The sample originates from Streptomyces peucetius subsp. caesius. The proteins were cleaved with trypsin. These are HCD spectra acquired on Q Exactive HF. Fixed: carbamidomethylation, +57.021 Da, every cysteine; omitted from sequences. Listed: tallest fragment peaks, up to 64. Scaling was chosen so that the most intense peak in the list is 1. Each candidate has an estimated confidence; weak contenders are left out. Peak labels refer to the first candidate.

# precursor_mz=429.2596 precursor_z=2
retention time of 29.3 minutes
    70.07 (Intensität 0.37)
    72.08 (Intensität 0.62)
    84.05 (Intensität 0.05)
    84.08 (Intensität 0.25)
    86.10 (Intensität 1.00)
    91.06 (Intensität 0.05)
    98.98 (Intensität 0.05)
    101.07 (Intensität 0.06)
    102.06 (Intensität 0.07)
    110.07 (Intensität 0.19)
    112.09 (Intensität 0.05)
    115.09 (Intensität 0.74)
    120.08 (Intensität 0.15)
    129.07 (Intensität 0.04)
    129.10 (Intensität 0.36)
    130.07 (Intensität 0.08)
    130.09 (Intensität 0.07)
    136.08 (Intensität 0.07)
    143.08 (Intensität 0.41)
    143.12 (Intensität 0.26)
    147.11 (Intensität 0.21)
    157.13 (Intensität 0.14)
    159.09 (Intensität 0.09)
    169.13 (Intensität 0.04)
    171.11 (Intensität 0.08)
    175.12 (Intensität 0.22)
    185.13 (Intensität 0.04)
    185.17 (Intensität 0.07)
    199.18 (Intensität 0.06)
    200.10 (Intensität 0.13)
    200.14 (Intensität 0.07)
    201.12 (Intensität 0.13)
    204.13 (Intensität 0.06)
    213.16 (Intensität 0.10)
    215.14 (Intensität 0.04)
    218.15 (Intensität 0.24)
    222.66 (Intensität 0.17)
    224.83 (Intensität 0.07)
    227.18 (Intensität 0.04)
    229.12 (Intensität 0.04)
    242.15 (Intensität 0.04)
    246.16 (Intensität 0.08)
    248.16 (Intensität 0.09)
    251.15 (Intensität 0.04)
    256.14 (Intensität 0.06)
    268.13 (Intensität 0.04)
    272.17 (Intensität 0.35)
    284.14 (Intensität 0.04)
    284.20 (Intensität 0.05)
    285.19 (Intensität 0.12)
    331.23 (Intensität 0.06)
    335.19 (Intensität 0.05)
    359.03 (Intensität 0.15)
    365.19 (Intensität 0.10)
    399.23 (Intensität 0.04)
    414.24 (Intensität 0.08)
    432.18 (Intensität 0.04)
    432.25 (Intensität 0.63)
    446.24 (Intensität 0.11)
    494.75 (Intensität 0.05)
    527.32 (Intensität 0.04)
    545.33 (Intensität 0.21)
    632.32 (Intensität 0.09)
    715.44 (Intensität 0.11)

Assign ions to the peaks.
70.07 imm P | 84.08 imm K-NH3 | 86.10 imm L/I | 101.07 internal-AG-CO | 115.09 a2 | 129.07 internal-AG | 129.10 y1-H2O | 130.09 y1-NH3 | 143.08 b2 | 143.12 internal-GI-CO | 147.11 y1 | 171.11 internal-GI | 199.18 internal-IL-CO | 200.10 b3 | 227.18 internal-IL | 242.15 internal-AGI | 248.16 y2 | 284.20 internal-GIL | 335.19 y3 | 414.24 y4-H2O | 432.25 y4 | 527.32 y5-H2O | 545.33 y5 | 715.44 y7

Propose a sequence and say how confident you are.
1. AAGILPSTK | 99%